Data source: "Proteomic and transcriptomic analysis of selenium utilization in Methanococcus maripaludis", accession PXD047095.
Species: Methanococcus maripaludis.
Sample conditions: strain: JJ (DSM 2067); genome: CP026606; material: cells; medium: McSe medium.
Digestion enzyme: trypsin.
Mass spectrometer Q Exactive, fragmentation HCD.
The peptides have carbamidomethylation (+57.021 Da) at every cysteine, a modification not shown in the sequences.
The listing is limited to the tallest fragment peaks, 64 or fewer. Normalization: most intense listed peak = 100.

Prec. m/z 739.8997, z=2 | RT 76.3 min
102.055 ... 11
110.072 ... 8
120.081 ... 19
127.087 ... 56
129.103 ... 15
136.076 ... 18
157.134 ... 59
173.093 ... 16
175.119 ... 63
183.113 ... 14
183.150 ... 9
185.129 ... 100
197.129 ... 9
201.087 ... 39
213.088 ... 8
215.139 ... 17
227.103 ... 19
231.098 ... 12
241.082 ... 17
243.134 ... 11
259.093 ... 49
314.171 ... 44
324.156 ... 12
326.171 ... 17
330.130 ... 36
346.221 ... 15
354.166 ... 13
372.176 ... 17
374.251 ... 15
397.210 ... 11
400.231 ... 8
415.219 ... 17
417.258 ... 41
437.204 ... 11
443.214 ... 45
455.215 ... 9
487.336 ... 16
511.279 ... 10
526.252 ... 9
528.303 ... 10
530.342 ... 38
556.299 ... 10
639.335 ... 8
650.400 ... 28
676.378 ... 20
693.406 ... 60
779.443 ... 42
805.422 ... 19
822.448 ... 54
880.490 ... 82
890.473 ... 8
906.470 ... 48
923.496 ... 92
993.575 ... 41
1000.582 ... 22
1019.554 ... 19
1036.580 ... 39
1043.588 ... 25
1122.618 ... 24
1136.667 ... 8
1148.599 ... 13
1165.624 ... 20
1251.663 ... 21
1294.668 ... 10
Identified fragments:
ion	m/z
y1 +R	175.119
y2 +K[+43.0058]	346.221
y3 +A	417.258
y4 +L	530.342
y5 +Y	693.406
y6 +E	822.448
y7 +T	923.496
y8 +L	1036.580
y9 +E	1165.624
y10 +E	1294.668
b2 +LA	185.129
b3 +E	314.171
b4 +E	443.214
b5 +L	556.299
y3-NH3	400.231
y5-NH3	676.378
y6-NH3	805.422
y7-NH3	906.470
y8-NH3	1019.554
y9-NH3	1148.599
b6-H2O	639.335
a2	157.134
a4	415.219
a5	528.303
int. AE-CO	173.093
int. LT-H2O	197.129
int. AE	201.087
int. TE-H2O	213.088
int. LT	215.139
int. TE	231.098
int. EE-H2O	241.082
int. EL	243.134
int. EE	259.093
int. AEE	330.130
int. EEL-H2O	354.166
int. EEL	372.176
Imm-E	102.055
Imm-Y	136.076
Leading candidate: LAEELTEYLAK[+43.0058]R
P(correct): 0.90
Modifications: carbamylation on K11
Elemental formula: C65H107N17O22
Monoisotopic mass: 1477.7777 Da
Intensity explained: 67%
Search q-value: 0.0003
Protein match: UvrABC system protein B (uvrB, Q6LZA2)
Location: 455-466
Neutral mass: 1477.785 Da
Order taken from the database: L1-A2